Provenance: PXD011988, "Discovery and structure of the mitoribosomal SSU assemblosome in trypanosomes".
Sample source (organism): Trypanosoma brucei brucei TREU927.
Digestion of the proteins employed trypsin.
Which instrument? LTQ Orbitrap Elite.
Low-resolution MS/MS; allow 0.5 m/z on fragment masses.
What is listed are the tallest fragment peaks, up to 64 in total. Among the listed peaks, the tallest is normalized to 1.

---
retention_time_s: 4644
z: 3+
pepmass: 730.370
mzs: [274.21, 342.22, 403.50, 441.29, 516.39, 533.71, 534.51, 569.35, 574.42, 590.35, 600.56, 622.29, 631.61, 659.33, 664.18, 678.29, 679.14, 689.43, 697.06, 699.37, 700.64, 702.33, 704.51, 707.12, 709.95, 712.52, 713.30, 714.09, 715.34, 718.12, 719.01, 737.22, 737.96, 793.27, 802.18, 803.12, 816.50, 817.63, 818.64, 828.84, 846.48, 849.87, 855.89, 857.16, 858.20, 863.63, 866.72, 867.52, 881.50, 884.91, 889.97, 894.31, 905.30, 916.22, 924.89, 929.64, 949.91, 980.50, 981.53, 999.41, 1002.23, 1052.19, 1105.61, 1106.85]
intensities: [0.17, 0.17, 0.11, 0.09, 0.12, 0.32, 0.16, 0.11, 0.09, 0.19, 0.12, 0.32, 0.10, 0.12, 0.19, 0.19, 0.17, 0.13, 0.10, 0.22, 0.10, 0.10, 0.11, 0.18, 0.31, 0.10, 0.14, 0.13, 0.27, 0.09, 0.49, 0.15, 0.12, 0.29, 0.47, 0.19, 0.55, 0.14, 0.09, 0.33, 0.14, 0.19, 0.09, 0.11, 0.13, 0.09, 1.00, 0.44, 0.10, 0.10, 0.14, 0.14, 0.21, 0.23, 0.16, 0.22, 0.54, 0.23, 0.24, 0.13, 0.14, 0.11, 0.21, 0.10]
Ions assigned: 274.21 [y2 +VR], 516.39 [y4 +IE], 816.50 [y7 +GQD], 929.64 [y8 +L], 533.71 [y9²⁺ +H], 590.35 [y10²⁺ +L], 664.18 [y11²⁺ +F], 802.18 [y13²⁺ +EF], 866.72 [y14²⁺ +E], 916.22 [y15²⁺ +V], 980.50 [y16²⁺ +E], 894.31 [b15²⁺], 342.22 [b3-NH3], 441.29 [b4-NH3], 569.35 [b5-H2O], 699.37 [b6-NH3], 817.63 [y7 iso1]
Sequences that fit:
  QTEVEEFFLHLGQDIEVR - very high
Matched intensity: 36% | Bond coverage: 12 of 17 | Taxon: Trypanosoma brucei | Observed mass: 2188.088 Da | Residues the ladder does not order: Q1-T2, E6-F7, G12-D14, V17-R18